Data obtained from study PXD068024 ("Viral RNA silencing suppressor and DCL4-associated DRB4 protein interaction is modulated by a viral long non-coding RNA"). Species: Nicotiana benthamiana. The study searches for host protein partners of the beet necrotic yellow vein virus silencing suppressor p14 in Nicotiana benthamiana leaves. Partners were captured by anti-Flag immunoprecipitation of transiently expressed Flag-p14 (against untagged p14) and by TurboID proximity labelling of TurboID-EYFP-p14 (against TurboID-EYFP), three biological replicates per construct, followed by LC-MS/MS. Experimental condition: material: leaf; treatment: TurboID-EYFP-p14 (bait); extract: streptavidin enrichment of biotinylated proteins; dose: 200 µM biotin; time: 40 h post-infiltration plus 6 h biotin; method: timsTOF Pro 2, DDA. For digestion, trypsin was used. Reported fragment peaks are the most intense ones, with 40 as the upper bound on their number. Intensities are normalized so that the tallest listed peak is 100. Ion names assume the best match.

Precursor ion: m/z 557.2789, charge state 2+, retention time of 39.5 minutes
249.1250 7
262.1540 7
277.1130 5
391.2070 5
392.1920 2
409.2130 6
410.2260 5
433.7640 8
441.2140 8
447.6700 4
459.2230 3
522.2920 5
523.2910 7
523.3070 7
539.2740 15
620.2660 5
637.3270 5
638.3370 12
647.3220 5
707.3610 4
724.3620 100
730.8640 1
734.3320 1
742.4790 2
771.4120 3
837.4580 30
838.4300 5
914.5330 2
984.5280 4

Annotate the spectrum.
- 262.15: y2
- 409.21: y3
- 637.33: y5
- 724.36: y6
- 837.46: y7
- 984.53: y8
- 277.11: b2
- 391.21: y3-H2O
- 392.19: y3-NH3
- 410.23: y7-H2O++
- 459.22: b4-H2O
- 249.13: a2

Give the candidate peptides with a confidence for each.
EFLSDIFSR, 99%

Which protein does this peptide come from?
Serine/threonine-protein kinase pakA-like (LOC104216817, A0A1U7VJZ0, Nicotiana sylvestris), residues 825 to 833; the same sequence is also encoded elsewhere (other genes: 2).

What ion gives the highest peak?
m/z: 724.3620 | Ion: y6 | Description: the last 6 residues (SDIFSR), charge 1+

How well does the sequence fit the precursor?
Theoretical m/z = 557.2824, thus error = -6.3 ppm.